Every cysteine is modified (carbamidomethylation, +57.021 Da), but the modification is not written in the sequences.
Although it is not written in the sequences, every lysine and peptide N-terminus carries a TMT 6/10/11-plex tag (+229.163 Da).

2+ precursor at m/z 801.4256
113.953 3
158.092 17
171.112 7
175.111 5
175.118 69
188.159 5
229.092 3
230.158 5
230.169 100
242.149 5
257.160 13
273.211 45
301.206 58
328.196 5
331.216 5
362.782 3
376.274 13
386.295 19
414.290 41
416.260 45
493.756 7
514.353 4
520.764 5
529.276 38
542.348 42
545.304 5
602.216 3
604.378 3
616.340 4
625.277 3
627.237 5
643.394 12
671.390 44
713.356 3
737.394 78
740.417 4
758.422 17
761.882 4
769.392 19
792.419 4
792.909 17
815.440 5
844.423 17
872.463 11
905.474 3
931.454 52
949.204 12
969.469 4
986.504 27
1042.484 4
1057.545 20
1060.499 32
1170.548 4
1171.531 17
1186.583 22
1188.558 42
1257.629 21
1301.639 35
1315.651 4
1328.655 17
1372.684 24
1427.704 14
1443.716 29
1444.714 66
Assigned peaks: 158.092 = y1-17, 171.112 = internal AV, 175.118 = y1, 229.092 = internal GGN, 230.169 = cleaved tag, 242.149 = internal LQ, 257.160 = y2-17, 273.211 = a1, 301.206 = b1, 328.196 = y3-17, 386.295 = a2, 414.290 = b2, 416.260 = y4, 514.353 = a3, 542.348 = b3, 545.304 = y5, 616.340 = y6, 643.394 = a4, 671.390 = b4, 713.356 = y7-17, 740.417 = b5-18, 758.422 = b5, 769.392 = y8-18, 792.419 = precursor-18(2+), 792.909 = precursor-17(2+), 815.440 = b6, 844.423 = y9, 872.463 = b7, 931.454 = y10, 986.504 = b8, 1042.484 = y11-18, 1057.545 = b9, 1060.499 = y11, 1170.548 = y12-18, 1171.531 = y12-17, 1186.583 = b10, 1188.558 = y12, 1257.629 = b11, 1301.639 = y13, 1328.655 = b12
Assignment: ALQESGGNAEAAVR [high]
Modified residues: only the fixed ones; Molecular formula: C63[13C]4H113N20[15N]O24; Calculated mass: 1600.8372 Da; Error: -0.3 ppm; Share of listed intensity explained: 73%; Backbone bonds with an ion: 13 of 13; Protein match: Uncharacterized protein (CHLRE_18g749797v5, A0A2K3CNK3); Organism: Chlamydomonas reinhardtii; Order not shown by the fragments: none

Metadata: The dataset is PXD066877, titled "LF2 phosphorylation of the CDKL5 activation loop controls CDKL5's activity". The specimen is from Chlamydomonas reinhardtii. Recorded for this sample: method: TMT 6-plex, Q Exactive Plus. Enzyme: trypsin. Fragmentation: HCD.